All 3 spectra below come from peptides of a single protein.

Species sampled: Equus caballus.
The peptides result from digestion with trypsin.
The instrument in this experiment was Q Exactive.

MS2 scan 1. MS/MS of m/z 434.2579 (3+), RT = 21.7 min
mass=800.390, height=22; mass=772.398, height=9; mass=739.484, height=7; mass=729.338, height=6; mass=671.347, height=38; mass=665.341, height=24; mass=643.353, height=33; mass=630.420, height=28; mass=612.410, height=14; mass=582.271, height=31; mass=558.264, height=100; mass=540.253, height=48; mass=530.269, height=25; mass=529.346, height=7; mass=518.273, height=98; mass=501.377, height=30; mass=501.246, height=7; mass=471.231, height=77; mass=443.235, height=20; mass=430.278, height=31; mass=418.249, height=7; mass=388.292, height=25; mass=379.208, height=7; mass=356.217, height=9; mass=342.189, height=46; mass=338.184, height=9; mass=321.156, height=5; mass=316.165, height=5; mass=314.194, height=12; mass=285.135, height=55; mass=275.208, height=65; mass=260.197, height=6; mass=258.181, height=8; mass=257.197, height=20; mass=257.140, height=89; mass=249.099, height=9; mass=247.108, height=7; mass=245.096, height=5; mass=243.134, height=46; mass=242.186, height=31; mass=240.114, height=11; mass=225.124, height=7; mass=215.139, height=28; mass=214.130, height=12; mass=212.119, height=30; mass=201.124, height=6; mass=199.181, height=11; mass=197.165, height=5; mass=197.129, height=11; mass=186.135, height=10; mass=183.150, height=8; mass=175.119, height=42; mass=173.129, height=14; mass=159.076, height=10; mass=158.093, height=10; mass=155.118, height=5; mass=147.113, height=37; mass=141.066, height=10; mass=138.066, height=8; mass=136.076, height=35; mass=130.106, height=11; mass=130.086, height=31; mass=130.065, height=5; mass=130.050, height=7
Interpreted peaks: 147.113 y1, 275.208 y2, 388.292 y3, 501.377 y4, 630.420 y5, 214.130 b1, 342.189 b2, 471.231 b3, 558.264 b4, 671.347 b5, 800.390 b6, 130.086 y1-NH3, 257.197 y2-H2O, 258.181 y2-NH3, 612.410 y5-H2O, 540.253 b4-H2O, 186.135 a1, 314.194 a2, 443.235 a3, 530.269 a4, 643.353 a5, 772.398 a6, 173.129 SL-CO internal, 201.124 SL internal, 215.139 LE-CO internal, 225.124 LE-H2O internal, 242.186 IK internal, 243.134 LE internal, 356.217 LEL internal
Candidates:
  (+57.02)-RQESLELIKK, strong, 85%

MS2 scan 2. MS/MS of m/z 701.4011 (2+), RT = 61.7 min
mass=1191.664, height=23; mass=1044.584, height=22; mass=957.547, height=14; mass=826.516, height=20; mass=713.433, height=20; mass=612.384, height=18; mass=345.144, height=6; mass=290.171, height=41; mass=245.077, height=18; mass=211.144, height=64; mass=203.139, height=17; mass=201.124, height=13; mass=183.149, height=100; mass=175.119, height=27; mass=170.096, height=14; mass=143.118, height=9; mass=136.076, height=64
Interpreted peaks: 175.119 y1, 612.384 y5, 713.433 y6, 826.516 y7, 1044.584 y9, 1191.664 y10, 211.144 b2, 183.149 a2
Candidates:
  PLFSMITPNILR, very strong, 99%

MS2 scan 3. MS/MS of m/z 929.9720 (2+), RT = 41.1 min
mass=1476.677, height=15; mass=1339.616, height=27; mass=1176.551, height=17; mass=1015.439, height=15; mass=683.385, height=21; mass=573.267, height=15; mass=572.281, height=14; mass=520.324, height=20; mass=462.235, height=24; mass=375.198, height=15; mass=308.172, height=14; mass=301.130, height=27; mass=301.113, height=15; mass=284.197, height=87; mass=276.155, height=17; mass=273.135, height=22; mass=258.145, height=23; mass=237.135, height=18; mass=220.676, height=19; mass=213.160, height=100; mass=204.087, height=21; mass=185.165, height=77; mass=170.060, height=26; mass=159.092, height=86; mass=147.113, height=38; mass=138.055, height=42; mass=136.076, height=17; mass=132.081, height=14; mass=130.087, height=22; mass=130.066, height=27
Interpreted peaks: 147.113 y1, 276.155 y2, 462.235 y3, 1176.551 y9, 1339.616 y10, 1476.677 y11, 213.160 b2, 284.197 b3, 520.324 b5, 683.385 b6, 130.087 y1-NH3, 258.145 y2-H2O, 572.281 y4-H2O, 573.267 y4-NH3, 185.165 a2, 237.135 VH internal, 273.135 HY-CO internal, 301.130 HY internal, 308.172 AVH internal, 136.076 Imm-Y, 159.092 Imm-W
Candidates:
  VIAVHYLDQTEQWEK, very strong, 99%

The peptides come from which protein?
Complement C3 (C3, A0A9L0RG95).